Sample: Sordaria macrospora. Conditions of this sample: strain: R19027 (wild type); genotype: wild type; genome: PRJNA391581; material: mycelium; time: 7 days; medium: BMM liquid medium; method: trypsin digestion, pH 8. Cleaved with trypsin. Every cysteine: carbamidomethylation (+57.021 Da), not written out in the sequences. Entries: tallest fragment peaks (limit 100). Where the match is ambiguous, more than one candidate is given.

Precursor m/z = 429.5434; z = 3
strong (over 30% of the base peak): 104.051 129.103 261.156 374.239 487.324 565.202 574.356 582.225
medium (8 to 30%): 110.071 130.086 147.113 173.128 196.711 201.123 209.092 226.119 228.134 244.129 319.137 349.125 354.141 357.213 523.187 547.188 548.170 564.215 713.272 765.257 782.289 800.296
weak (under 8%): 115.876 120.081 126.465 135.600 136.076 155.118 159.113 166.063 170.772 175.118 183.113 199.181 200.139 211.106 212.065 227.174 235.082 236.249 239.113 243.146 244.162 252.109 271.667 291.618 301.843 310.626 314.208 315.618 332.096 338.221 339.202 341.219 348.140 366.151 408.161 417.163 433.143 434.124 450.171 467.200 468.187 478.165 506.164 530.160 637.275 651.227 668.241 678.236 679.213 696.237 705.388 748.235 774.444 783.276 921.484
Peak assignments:
| m/z | ion |
|---|---|
| 104.051 | imm. M |
| 110.071 | imm. H |
| 129.103 | y1-H2O |
| 130.086 | y1-NH3 |
| 147.113 | y1 |
| 173.128 | internal SI-CO |
| 183.113 | internal SI-H2O |
| 199.181 | internal IL-CO |
| 200.139 | internal LN-CO |
| 201.123 | internal SI |
| 212.065 | b2-NH3 |
| 227.174 | internal IL |
| 228.134 | internal LN |
| 239.113 | internal HT |
| 243.146 | y2-H2O |
| 244.129 | y2-NH3 |
| 244.162 | y4^2 |
| 252.109 | internal NH |
| 261.156 | y2 |
| 291.618 | b5^2 |
| 314.208 | internal SIL |
| 341.219 | internal ILN |
| 348.140 | b3-H2O |
| 349.125 | b3-NH3 |
| 354.141 | internal HTD |
| 357.213 | y3-NH3 |
| 366.151 | b3 |
| 374.239 | y3 |
| 450.171 | b4-NH3 |
| 467.200 | b4 |
| 468.187 | internal NHTD |
| 487.324 | y4 |
| 564.215 | b5-H2O |
| 565.202 | b5-NH3 |
| 574.356 | y5 |
| 582.225 | b5 |
| 696.237 | b6-NH3 |
| 705.388 | y6 |
| 713.272 | b6 |
| 782.289 | b7-H2O |
| 783.276 | b7-NH3 |
| 800.296 | b7 |
Top candidate: NNHTDMSILNK - very high, 98%
Mods: none; Precursor error: -0.1 ppm; Share of listed intensity explained: 79%; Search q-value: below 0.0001; From protein: 26S proteasome regulatory subunit RPN2 (SMACR_08623, A0A8S8ZDR2); Protein positions: 419-429; Organism: Sordaria macrospora